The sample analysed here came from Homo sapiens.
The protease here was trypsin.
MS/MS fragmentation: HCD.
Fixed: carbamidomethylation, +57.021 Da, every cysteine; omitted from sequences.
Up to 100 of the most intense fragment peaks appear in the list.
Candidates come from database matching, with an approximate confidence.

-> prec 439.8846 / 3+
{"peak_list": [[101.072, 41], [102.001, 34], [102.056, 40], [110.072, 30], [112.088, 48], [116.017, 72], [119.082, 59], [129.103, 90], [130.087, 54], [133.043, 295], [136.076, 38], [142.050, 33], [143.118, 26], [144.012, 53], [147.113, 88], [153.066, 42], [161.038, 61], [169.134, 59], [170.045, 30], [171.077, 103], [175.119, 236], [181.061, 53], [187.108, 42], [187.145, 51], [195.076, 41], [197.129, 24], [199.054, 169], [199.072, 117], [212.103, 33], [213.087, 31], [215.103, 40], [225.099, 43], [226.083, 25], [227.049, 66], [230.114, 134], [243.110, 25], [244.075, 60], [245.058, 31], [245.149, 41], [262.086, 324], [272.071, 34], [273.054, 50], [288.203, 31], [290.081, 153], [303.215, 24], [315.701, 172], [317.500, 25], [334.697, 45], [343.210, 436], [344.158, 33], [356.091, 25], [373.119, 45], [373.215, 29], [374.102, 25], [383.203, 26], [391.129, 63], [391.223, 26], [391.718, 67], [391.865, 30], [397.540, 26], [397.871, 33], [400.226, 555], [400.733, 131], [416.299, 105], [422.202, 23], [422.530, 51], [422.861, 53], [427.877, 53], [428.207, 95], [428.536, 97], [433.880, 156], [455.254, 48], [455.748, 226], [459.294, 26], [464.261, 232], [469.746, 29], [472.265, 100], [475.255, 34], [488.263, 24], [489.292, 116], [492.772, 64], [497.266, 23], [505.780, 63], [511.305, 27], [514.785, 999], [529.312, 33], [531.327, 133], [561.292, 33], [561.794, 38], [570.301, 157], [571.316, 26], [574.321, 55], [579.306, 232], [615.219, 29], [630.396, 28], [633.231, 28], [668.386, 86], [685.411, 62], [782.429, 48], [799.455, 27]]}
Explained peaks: y1 +R (175.119); y4 +SAR (489.292); y4 2+ (245.149); y6 +PV (685.411); y6 2+ (343.210); y7 +N (799.455); y8 2+ +Q (464.261); y9 2+ +T (514.785); y10 2+ +E (579.306); b2 +CE (290.081); b3 +T (391.129); b5 +QN (633.231); y4-NH3 (472.265); y6-NH3 (668.386); y6-NH3 2+ (334.697); y7-NH3 (782.429); y7-H2O 2+ (391.223); y7-NH3 2+ (391.718); y8-H2O 2+ (455.254); y8-NH3 2+ (455.748); y9-H2O 2+ (505.780); y10-H2O 2+ (570.301); b2-H2O (272.071); b3-H2O (373.119); b5-H2O (615.219); a1 (133.043); a2 (262.086); p-H2O 3+ (433.880); internal-PV-CO (169.134); internal-VS (187.108); internal-PV (197.129); internal-NP (212.103); internal-TQ (230.114); internal-QN (243.110); internal-TQN (344.158); Q immonium (101.072); E immonium (102.056); R-NH3 immonium (112.088)
Best match: CETQNPVSARR
Conf.: near certain
Other possibilities: n/a
Modifications: only the fixed ones; Formula: C51H88N20O19S; Theoretical neutral mass: 1316.6255 Da; Backbone bonds with an ion: 7 of 10; Species: Homo sapiens; Measured neutral mass: 1316.632 Da; Order taken from the database: P6-V7, S8-R10